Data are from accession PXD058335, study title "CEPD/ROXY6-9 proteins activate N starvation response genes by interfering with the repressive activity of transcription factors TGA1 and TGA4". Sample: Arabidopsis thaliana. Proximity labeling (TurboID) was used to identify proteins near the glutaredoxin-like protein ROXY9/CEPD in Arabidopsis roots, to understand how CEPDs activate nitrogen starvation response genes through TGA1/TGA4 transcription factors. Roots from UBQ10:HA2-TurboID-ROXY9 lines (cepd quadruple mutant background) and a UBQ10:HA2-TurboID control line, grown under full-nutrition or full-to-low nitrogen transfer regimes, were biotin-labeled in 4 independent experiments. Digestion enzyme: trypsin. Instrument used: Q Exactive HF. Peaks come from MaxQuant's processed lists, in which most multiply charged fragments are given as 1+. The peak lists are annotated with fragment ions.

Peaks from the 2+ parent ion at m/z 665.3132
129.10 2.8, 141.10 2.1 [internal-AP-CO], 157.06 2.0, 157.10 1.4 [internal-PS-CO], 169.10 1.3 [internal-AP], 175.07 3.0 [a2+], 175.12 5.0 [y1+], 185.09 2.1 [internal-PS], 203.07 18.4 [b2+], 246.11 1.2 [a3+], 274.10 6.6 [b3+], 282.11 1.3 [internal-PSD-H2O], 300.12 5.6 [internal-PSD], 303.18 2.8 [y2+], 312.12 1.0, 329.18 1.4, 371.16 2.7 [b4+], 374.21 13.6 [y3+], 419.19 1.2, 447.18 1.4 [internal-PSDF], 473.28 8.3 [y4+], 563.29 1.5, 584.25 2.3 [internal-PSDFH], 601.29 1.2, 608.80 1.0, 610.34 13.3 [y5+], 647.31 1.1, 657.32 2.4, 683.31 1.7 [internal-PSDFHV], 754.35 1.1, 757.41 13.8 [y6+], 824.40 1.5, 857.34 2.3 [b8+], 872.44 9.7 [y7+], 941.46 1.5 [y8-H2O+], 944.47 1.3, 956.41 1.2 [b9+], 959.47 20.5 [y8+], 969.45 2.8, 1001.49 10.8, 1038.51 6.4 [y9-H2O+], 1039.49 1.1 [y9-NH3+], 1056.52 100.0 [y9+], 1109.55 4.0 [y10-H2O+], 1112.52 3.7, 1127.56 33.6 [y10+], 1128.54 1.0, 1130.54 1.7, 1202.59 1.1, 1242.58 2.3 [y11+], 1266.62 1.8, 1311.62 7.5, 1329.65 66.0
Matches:
  SDAPSDFHVAQR 99%
Chemical formula: C56H84N18O20
Calculated mass: 1328.6109 Da
Error: +0.7 ppm
Share of listed intensity explained: 71%
Backbone bonds with an ion: 11 of 11
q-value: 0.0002